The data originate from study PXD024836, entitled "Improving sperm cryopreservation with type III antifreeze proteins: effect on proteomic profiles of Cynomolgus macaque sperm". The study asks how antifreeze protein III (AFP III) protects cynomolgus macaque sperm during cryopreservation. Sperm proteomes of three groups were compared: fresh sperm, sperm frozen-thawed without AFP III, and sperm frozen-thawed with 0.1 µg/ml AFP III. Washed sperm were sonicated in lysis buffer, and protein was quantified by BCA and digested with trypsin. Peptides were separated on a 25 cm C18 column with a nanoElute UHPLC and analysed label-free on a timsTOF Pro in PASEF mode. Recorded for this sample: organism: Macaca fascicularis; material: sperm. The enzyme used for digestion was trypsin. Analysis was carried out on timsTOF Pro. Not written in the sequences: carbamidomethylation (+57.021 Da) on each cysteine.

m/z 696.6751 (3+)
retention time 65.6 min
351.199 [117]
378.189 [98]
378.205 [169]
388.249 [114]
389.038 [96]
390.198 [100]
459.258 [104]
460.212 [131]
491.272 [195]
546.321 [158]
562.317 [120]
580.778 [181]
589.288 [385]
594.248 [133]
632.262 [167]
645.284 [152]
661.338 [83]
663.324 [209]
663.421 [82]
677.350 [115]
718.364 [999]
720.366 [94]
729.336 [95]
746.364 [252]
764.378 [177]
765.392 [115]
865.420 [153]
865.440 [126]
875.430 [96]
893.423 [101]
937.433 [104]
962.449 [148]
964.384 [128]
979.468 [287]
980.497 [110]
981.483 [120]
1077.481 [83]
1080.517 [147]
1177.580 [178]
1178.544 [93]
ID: TLYLADSFPTNFGDSAGALK (very high, 99%)
Modifications: none; Calculated mass: 2087.0211 Da; Precursor mass error: -8.5 ppm; Explained intensity: 67%; Cleavages seen: 14 of 19; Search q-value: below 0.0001; Measured neutral mass: 2087.003 Da; Residues the ladder does not order: T1-L2, S15-A16, G17-K20
Labelled peaks:
351.199 [117] n/a
378.189 [98] n/a
378.205 [169] b3
388.249 [114] y4
389.038 [96] n/a
390.198 [100] n/a
459.258 [104] n/a
460.212 [131] internal FPTN
491.272 [195] b4
546.321 [158] y6
562.317 [120] b5
580.778 [181] y12-NH3²⁺
589.288 [385] y12²⁺
594.248 [133] n/a
632.262 [167] internal PTNFGD
645.284 [152] n/a
661.338 [83] y7
663.324 [209] n/a
663.421 [82] n/a
677.350 [115] b6
718.364 [999] y8
720.366 [94] n/a
729.336 [95] n/a
746.364 [252] b7-H2O
764.378 [177] b7
765.392 [115] n/a
865.420 [153] n/a
865.440 [126] y9
875.430 [96] n/a
893.423 [101] b8-H2O
937.433 [104] y18²⁺
962.449 [148] y10-NH3
964.384 [128] n/a
979.468 [287] y10
980.497 [110] n/a
981.483 [120] n/a
1077.481 [83] n/a
1080.517 [147] y11
1177.580 [178] y12
1178.544 [93] n/a